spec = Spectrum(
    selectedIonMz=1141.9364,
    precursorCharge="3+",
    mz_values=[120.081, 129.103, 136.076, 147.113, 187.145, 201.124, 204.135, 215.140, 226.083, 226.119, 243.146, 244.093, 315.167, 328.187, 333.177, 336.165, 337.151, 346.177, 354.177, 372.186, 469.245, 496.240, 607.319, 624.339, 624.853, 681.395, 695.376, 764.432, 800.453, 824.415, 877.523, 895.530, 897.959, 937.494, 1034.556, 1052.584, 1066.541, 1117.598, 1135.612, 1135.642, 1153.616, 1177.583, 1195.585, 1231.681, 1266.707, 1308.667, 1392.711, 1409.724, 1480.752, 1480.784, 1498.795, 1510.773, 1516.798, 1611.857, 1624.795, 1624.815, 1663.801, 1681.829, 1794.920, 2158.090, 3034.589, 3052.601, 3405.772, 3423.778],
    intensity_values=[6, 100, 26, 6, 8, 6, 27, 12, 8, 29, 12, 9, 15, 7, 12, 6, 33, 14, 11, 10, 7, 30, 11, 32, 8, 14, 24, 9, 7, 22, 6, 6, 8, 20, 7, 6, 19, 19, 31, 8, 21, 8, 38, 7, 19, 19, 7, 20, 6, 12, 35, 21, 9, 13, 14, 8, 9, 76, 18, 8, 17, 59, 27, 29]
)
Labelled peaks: 147.11 y1 +K; 204.14 y2 +G; 333.18 y3 +E; 496.24 y4 +Y; 624.34 y5 +K; 695.38 y6 +A; 824.42 y7 +E; 937.49 y8 +L; 1066.54 y9 +E; 1195.59 y10 +E; 1308.67 y11 +I; 1409.72 y12 +T; 1510.77 y13 +T; 1624.82 y14 +N; 1681.83 y15 +G; 1794.92 y16 +L; 897.96 y16^2+; 2158.09 y19 +YSI; 3052.60 y28; 244.09 b2 +EN; 372.19 b3 +K; 469.25 b4 +P; 1052.58 b10; 1153.62 b11 +T; 1266.71 b12 +I; 1516.80 b14 +YS; 129.10 y1-H2O; 315.17 y3-H2O; 1177.58 y10-H2O; 1392.71 y12-NH3; 1663.80 y15-H2O; 3034.59 y28-H2O; 226.08 b2-H2O; 354.18 b3-H2O; 226.12 b4-H2O^2+; 607.32 b6-H2O; 1034.56 b10-H2O; 1135.61 b11-H2O; 624.85 b12-H2O^2+; 1498.80 b14-H2O; 1611.86 b15-H2O; 3423.78 precursor; 187.15 int LT-CO; 201.12 int SI; 215.14 int LT; 243.15 int NK; 136.08 Imm-Y
Peptide matches: {"ENKPGVSNLLTIYSILGNTTIEELEAKYEGK": 0.99}
Modifications: none; Theoretical neutral mass: 3422.7821 Da; Mass error: +1.5 ppm; Bond coverage: 23 of 30; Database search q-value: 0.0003; Observed mass: 3422.787 Da; Order not fixed by the main ion series: E1-N2, G5-L10, Y13-S14

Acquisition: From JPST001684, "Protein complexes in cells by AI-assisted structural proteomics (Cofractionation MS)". Organism: Bacillus subtilis subsp. subtilis str. 168. Experimental condition: strain: 168. The enzyme used for digestion was trypsin. The spectra were recorded on Q Exactive.